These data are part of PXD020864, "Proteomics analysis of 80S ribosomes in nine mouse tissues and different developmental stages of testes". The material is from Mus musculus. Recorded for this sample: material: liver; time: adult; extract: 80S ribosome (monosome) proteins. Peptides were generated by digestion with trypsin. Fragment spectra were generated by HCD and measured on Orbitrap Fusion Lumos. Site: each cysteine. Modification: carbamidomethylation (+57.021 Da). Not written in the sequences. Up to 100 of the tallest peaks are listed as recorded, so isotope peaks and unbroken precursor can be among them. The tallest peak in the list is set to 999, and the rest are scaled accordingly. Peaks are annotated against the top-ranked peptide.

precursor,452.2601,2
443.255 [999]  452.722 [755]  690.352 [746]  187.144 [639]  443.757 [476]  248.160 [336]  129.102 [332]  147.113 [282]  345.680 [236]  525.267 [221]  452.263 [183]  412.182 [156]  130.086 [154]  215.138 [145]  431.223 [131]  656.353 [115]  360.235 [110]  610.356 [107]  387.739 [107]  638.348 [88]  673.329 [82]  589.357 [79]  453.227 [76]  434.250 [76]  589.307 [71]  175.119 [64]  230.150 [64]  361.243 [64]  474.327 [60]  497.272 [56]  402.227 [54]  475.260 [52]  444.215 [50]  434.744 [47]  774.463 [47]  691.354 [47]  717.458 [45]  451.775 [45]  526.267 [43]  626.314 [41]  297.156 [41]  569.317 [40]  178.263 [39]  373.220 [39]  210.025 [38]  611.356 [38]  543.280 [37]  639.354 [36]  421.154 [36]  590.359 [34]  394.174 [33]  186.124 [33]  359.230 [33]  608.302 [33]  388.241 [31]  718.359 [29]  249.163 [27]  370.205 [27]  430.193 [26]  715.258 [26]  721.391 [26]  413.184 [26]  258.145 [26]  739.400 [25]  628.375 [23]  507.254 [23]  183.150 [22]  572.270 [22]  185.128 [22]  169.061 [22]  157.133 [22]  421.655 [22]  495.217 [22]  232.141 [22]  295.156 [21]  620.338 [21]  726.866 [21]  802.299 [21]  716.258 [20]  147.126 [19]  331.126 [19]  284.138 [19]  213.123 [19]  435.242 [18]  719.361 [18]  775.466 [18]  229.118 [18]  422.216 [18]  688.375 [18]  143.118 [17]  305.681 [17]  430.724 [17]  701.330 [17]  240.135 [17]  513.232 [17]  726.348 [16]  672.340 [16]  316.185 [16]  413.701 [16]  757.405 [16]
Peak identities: 129.10 (y1-H2O), 130.09 (y1-NH3), 147.11 (y1), 169.06 (b2-H2O), 186.12 (internal GK), 187.14 (internal IT-CO), 215.14 (internal IT), 229.12 (internal DL), 230.15 (y2-H2O), 248.16 (y2), 249.16 (y2 M+1), 297.16 (b3-H2O), 359.23 (y6 2+), 361.24 (y3), 370.21 (b7-H2O 2+), 387.74 (y7 2+), 388.24 (y7 2+ M+1), 412.18 (b4-H2O), 413.18 (b4-H2O M+1), 430.19 (b4), 443.26 (p-H2O 2+), 443.76 (p-H2O 2+ M+1), 452.26 (p 2+), 474.33 (y4), 525.27 (b5-H2O), 526.27 (b5-H2O M+1), 543.28 (b5), 589.36 (y5), 590.36 (y5 M+1), 638.35 (b6-H2O), 639.35 (b6-H2O M+1), 656.35 (b6), 717.46 (y6), 739.40 (b7-H2O), 757.41 (b7), 774.46 (y7), 775.47 (y7 M+1)
Sequence: EGKDLITK - 0.99
Modifications: none
Explained intensity: 57%
Cleavages seen: 7 of 7
Precursor neutral mass: 902.506 Da
Residues the ladder does not order: none